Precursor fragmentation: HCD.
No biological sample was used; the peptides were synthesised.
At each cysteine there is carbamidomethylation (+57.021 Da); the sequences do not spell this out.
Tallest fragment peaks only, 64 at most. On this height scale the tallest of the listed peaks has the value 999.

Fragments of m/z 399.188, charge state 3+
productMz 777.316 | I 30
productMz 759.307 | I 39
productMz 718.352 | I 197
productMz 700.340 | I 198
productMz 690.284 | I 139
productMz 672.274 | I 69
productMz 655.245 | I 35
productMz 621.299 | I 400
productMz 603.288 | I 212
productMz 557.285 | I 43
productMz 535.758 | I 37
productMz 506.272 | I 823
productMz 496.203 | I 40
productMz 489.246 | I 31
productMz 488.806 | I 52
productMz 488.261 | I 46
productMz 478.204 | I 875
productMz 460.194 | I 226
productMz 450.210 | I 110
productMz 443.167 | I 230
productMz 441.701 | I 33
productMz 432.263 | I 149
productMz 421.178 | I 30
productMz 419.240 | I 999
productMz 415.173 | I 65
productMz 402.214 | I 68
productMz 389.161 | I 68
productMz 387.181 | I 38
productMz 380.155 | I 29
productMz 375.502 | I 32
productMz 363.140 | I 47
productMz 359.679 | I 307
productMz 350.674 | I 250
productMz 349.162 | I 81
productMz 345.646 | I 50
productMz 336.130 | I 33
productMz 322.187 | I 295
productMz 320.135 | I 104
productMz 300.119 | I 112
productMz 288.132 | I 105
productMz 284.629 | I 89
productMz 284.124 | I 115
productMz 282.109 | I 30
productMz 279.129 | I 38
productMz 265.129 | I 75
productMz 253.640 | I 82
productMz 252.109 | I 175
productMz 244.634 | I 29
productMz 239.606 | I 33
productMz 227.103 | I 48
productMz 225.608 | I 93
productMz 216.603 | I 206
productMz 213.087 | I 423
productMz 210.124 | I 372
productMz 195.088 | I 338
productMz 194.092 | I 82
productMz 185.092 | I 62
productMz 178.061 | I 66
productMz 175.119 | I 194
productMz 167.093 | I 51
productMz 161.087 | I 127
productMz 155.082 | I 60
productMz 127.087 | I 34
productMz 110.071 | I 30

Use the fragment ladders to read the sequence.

From precursor m/z 399.188 and charge 3+, the neutral mass comes to 1194.542 Da.

y ions: C-terminus first, starting mass water plus a proton (19.018):
y1 175.119: +156.101 = R
y2 322.187: +147.068 = F
y3 419.240: +97.053 = P
y4 506.272: +87.032 = S
y5 621.299: +115.027 = D
y6 718.352: +97.053 = P
The whole peptide (MH+) lies 477.20 above the last y ion, matching a gap, not read here

b series, reading in from the N-terminus, initial value a proton (1.007):
b2 195.088: +194.081 = possibly G + H (order not shown)
b3 252.109: +57.021 = G
b4 349.162: +97.053 = P
b5 478.204: +129.042 = E
b7 690.284: +212.080 = possibly D + P (order not shown)
b8 777.316: +87.032 = S
Step from the final b ion to the whole peptide (MH+ - H2O): 400.22 = a gap, not read here

From these steps alone: [gap 194.081]GPEPDSPFR.

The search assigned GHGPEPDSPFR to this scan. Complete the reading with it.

194.081 Da is GH, whose residues add up to 194.080.
Whole peptide: calculated 1194.542 Da, measured 1194.542.

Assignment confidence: 0.99
Peaks accounted for: 110.07 imm. H, 127.09 int. GP-CO, 155.08 int. GP, 167.09 a2, 175.12 y1, 185.09 int. SP, 195.09 b2, 210.12 y3++, 213.09 int. PD, 227.10 int. PE, 239.61 b5++, 244.63 y4-H2O++, 252.11 b3, 253.64 y4++, 279.13 b6-H2O++, 282.11 int. PDS-H2O, 284.12 int. GPE, 288.13 b6++, 300.12 int. PDS, 322.19 y2, 345.65 b7++, 349.16 b4, 350.67 y6-H2O++, 359.68 y6++, 380.16 b8-H2O++, 389.16 b8++, 402.21 y3-NH3, 419.24 y3, 450.21 a5, 460.19 b5-H2O, 478.20 b5, 488.26 y4-H2O, 489.25 y4-NH3, 506.27 y4, 603.29 y5-H2O, 621.30 y5, 672.27 b7-H2O, 690.28 b7, 700.34 y6-H2O, 718.35 y6, 759.31 b8-H2O, 777.32 b8